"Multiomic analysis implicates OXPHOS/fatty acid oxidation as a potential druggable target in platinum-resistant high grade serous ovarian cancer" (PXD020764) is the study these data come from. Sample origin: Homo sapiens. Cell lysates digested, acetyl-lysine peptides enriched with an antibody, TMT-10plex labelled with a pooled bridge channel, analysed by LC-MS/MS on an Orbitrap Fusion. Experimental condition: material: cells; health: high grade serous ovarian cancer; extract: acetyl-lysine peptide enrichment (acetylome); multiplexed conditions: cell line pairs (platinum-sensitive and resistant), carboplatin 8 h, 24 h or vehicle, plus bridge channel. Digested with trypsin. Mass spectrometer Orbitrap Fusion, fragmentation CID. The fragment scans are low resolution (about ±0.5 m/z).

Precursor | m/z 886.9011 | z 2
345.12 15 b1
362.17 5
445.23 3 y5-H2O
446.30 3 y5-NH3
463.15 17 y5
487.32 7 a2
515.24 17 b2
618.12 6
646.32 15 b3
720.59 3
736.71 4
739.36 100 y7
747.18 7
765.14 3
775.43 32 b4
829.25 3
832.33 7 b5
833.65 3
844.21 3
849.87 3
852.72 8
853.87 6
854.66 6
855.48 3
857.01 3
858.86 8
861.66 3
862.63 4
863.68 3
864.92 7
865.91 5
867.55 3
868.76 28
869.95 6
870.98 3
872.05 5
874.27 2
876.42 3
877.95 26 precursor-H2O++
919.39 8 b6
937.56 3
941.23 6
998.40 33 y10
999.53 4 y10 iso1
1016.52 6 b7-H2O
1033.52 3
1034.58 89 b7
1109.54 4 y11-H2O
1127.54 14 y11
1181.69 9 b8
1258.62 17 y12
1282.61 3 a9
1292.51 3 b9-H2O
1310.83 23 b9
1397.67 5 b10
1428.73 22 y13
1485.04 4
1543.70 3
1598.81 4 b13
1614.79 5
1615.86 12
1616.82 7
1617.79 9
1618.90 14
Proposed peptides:
1) [+229.1629]-DK[+42.0106]MEGSDFESSGGR - 0.99
Mods: a TMT 6/10/11-plex tag on the N-terminus and acetylation on K2
Chemical formula: C69[13C]4H114N19[15N]O29S
Calculated mass: 1771.7886 Da
Precursor mass error: -0.5 ppm
Cleavages seen: 11 of 13
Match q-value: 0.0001
Source protein: Inhibitor of growth protein 5 (ING5, Q8WYH8)
Order taken from the database: S11-G13